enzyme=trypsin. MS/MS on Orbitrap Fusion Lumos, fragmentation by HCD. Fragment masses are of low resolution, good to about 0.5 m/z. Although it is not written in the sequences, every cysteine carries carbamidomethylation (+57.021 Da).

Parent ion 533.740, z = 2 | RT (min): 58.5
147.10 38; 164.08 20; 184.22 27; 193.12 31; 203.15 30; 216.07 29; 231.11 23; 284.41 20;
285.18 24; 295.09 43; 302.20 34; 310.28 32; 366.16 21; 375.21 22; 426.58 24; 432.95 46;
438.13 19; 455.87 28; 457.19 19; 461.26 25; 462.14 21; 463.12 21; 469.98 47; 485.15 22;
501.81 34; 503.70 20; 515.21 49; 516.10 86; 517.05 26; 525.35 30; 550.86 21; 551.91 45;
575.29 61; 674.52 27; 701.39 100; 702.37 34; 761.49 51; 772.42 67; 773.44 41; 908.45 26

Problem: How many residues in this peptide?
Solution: Peptide length = 8 residues.

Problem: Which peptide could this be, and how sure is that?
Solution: M[+15.9949]M[+15.9949]APFFYK [confident]

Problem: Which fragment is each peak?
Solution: {"147.10": "y1+", "295.09": "b2+", "310.28": "y2+", "366.16": "b3+", "457.19": "y3+", "701.39": "y5+", "702.37": "y5+ 13C", "772.42": "y6+", "773.44": "y6+ 13C"}

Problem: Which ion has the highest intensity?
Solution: The peak at m/z 701.39 is assigned to y5+, which represents the last 5 residues (PFFYK), charge 1+.